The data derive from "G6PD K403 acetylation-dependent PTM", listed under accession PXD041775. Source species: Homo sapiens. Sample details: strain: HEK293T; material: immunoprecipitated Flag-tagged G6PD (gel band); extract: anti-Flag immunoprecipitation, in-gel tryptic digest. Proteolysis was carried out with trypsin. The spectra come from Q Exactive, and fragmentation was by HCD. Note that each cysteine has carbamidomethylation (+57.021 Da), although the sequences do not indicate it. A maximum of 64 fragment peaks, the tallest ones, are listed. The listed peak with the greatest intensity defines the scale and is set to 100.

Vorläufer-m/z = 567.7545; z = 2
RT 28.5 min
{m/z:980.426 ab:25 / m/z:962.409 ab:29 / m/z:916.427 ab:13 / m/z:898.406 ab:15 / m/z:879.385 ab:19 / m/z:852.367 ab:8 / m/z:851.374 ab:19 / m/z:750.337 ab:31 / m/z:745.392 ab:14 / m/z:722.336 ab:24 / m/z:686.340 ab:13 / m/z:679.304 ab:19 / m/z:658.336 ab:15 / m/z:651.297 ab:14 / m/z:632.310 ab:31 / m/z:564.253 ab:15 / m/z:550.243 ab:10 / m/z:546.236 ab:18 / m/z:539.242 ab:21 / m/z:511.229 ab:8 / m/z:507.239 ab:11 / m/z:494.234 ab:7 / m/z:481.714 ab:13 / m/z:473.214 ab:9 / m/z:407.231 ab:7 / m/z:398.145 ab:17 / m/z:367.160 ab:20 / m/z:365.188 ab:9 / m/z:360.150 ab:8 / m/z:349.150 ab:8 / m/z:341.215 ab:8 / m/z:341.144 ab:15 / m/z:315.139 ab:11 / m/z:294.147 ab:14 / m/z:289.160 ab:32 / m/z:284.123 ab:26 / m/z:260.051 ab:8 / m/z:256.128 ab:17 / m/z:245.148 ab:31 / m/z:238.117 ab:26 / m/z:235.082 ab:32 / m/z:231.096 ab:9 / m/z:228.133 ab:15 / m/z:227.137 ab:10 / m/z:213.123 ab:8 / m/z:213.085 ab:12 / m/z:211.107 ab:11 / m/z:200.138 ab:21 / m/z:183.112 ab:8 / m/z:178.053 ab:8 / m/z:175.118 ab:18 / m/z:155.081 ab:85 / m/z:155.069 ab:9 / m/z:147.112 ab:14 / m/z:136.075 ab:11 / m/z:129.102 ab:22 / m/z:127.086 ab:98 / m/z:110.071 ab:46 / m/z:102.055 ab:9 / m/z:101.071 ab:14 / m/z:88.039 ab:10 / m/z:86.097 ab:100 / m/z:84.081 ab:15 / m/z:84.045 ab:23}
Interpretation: GPT(+27.99)EADELM(+15.99)K
P(correct): 65%
Could also be: -
Identified fragments:
m/z 84.045: Imm-E-18
m/z 84.081: Imm-K-17
m/z 86.097: Imm-L/I
m/z 88.039: Imm-D
m/z 102.055: Imm-E
m/z 127.086: a2
m/z 129.102: y1-18
m/z 147.112: y1
m/z 155.081: b2
m/z 256.128: a3
m/z 284.123: b3
m/z 294.147: y2
m/z 407.231: y3
m/z 481.714: y8-18^2+
m/z 507.239: y9-64^2+
m/z 539.242: y9^2+
m/z 651.297: y5
m/z 658.336: y6-64
m/z 722.336: y6
m/z 851.374: y7
m/z 916.427: y8-64
m/z 962.409: y8-18
m/z 980.426: y8